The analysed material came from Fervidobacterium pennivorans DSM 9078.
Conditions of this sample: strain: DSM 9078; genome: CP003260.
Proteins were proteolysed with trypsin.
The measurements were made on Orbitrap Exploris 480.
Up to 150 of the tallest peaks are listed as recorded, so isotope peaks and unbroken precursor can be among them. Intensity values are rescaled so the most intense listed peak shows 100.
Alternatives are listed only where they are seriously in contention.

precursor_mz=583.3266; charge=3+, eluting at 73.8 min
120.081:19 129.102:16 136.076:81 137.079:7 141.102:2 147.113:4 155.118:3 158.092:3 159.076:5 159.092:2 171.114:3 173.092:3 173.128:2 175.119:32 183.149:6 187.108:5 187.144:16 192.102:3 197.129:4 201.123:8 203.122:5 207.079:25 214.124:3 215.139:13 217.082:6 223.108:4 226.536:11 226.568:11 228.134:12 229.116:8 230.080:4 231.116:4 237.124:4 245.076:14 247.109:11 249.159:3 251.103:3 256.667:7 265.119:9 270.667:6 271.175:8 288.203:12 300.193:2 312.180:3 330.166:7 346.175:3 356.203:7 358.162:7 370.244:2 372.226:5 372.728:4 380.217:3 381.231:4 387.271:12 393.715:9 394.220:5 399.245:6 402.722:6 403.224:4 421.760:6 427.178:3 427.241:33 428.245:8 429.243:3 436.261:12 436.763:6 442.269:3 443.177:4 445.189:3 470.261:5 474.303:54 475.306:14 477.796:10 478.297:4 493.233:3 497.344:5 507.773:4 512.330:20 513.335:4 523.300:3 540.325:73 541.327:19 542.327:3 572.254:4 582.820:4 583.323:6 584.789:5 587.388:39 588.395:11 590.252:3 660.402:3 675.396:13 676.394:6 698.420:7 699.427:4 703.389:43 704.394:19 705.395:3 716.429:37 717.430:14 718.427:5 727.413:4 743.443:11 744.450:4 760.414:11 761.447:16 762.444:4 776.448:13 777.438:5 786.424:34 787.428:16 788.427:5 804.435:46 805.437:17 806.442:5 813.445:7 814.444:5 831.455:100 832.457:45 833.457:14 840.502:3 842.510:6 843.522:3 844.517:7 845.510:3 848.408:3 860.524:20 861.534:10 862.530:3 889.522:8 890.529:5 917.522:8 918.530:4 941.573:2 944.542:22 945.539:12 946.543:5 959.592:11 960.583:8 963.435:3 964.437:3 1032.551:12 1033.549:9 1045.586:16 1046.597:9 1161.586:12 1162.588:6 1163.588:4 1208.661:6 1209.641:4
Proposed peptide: RAQAIYTIDELSVLR
Estimated confidence: secure
Error: -2.8 ppm | Intensity explained: 74% | Backbone bonds with an ion: 12 of 14 | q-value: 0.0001 | Source protein: Hydrogenase, Fe-only (Ferpe_0292, H9UA90) | Organism: Fervidobacterium pennivorans
Fragment ions: 136.076 (imm(Y)), 137.079 (imm(Y) isotope), 158.092 (y1-NH3), 173.128 (int. LS-CO), 175.119 (y1), 187.108 (int. SV), 187.144 (int. TI-CO), 197.129 (int. TI-H2O), 201.123 (int. LS), 214.124 (b4^2), 215.139 (int. TI), 217.082 (int. DE-CO), 229.116 (int. ID), 237.124 (int. YT-CO), 245.076 (int. DE), 247.109 (int. YT-H2O), 265.119 (int. YT), 270.667 (b5^2), 271.175 (y2-NH3), 288.203 (y2), 300.193 (int. LSV), 330.166 (int. TID), 356.203 (b3), 358.162 (int. IDE), 370.244 (y3-NH3), 387.271 (y3), 393.715 (b7-H2O^2), 394.220 (b7-H2O^2 isotope), 399.245 (a4), 402.722 (b7^2), 403.224 (b7^2 isotope), 427.241 (b4), 428.245 (b4 isotope), 474.303 (y4), 475.306 (y4 isotope), 493.233 (int. YTID), 507.773 (b9-H2O^2), 512.330 (a5), 513.335 (a5 isotope), 523.300 (y9^2), 540.325 (b5), 541.327 (b5 isotope), 542.327 (b5 2nd isotope), 587.388 (y5), 588.395 (y5 isotope), 675.396 (a6), 676.394 (a6 isotope), 698.420 (y6-H2O), 699.427 (y6-H2O isotope), 703.389 (b6), 704.394 (b6 isotope), 705.395 (b6 2nd isotope), 716.429 (y6), 717.430 (y6 isotope), 718.427 (y6 2nd isotope), 786.424 (b7-H2O), 787.428 (b7-H2O isotope), 788.427 (b7-H2O 2nd isotope), 804.435 (b7), 805.437 (b7 isotope), 806.442 (b7 2nd isotope), 813.445 (y7-H2O), 814.444 (y7-H2O isotope), 831.455 (y7), 832.457 (y7 isotope), 833.457 (y7 2nd isotope), 889.522 (a8), 890.529 (a8 isotope), 917.522 (b8), 918.530 (b8 isotope), 944.542 (y8), 945.539 (y8 isotope), 946.543 (y8 2nd isotope), 1032.551 (b9), 1033.549 (b9 isotope), 1045.586 (y9), 1046.597 (y9 isotope), 1161.586 (b10), 1162.588 (b10 isotope), 1163.588 (b10 2nd isotope), 1208.661 (y10)